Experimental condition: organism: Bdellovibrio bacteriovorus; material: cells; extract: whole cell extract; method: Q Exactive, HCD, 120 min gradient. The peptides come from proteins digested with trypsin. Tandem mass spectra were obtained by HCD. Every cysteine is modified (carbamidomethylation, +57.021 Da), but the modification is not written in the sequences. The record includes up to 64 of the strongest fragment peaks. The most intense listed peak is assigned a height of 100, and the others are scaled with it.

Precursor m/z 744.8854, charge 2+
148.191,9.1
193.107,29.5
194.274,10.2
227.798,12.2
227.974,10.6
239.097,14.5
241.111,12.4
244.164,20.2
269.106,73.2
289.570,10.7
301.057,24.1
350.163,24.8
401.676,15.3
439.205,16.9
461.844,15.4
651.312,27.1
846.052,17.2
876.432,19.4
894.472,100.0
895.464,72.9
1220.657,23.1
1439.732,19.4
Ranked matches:
1. HMVNLPPNDLNPK (0.90)
PTMs: none; Theoretical neutral mass: 1487.7555 Da; Mass error: +0.5 ppm; Bond coverage: 3 of 12; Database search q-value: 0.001; Protein match: Aminopeptidase (B9G79_06505, A0A1Z3N6X9); Location: 198-210
Assignments:
- 241.11: a2
- 244.16: y2
- 269.11: b2
- 350.16: b3-H2O
- 651.31: int. PPNDLN
- 894.47: y8
- 1220.66: y11